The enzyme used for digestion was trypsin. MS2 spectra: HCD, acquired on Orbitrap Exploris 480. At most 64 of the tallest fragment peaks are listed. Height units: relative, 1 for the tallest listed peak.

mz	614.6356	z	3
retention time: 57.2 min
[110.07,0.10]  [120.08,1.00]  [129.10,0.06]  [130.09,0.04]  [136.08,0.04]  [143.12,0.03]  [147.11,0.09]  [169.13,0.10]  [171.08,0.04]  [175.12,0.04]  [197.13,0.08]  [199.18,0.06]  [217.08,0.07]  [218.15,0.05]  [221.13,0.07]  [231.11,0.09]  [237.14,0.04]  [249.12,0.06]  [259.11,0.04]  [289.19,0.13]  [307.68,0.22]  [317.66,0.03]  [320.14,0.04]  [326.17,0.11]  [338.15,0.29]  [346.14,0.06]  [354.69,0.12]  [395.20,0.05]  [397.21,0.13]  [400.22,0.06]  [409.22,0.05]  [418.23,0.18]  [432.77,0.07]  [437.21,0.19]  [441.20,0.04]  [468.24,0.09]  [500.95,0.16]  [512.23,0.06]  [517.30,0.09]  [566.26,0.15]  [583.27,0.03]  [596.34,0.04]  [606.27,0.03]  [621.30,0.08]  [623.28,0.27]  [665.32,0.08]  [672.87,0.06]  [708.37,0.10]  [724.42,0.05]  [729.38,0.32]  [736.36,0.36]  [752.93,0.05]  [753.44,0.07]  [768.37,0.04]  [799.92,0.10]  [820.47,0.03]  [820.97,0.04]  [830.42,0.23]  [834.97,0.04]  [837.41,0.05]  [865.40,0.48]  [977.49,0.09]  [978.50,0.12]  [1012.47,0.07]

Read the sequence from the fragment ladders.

In neutral form, the 3+ precursor at m/z 614.6356 has a mass of 1840.885 Da.

Stepping through the y ions from the C-terminus, beginning from water plus a proton (19.018):
y1 147.11: +128.09 = K
y2 218.15: +71.04 = A
y3 289.19: +71.04 = A
y4 418.23: +129.04 = E
y5 517.30: +99.07 = V
y7 729.38: +212.08 = a gap, perhaps D + P
y8 830.42: +101.04 = T
y9 977.49: +147.07 = F
MH+ - last y ion: 864.40 = residues not identified by this step

b ions in order from the N-terminus, measured from a proton (1.007):
b(n) 338.15: +337.14 = residues not identified by this step
b(n) 437.21: +99.06 = V
b(n) 566.26: +129.05 = E
b(n) 623.28: +57.02 = G
b(n) 736.36: +113.08 = L/I
b(n) 865.40: +129.04 = E
b(n) 1012.47: +147.07 = F

So far the sequence reads <gap 337.14>VEGLEFT<gap 212.08>VEAAK, with masses in place of the unread parts. Read L as L or I.

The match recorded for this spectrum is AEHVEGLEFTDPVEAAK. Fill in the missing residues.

- AEH: calculated 337.139, observed 337.14
- DP: calculated 212.080, observed 212.08
The whole peptide comes to 1840.884 Da, against 1840.885 measured.

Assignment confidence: high, 99%
Assignments: {"147.11": "y1", "218.15": "y2", "289.19": "y3", "418.23": "y4", "517.30": "y5", "307.68": "y6++", "729.38": "y7", "830.42": "y8", "977.49": "y9", "338.15": "b3", "437.21": "b4", "566.26": "b5", "623.28": "b6", "736.36": "b7", "865.40": "b8", "1012.47": "b9", "129.10": "y1-H2O", "130.09": "y1-NH3", "400.22": "y4-H2O", "596.34": "y6-H2O", "320.14": "b3-H2O", "409.22": "a4", "708.37": "a7", "837.41": "a8", "169.13": "internal PV-CO", "197.13": "internal PV", "217.08": "internal TD", "221.13": "internal FT-CO", "231.11": "internal FT-H2O", "237.14": "internal HV", "249.12": "internal FT", "326.17": "internal PVE", "397.21": "internal PVEA", "441.20": "internal DPVE", "468.24": "internal PVEAA", "110.07": "Imm-H", "120.08": "Imm-F"}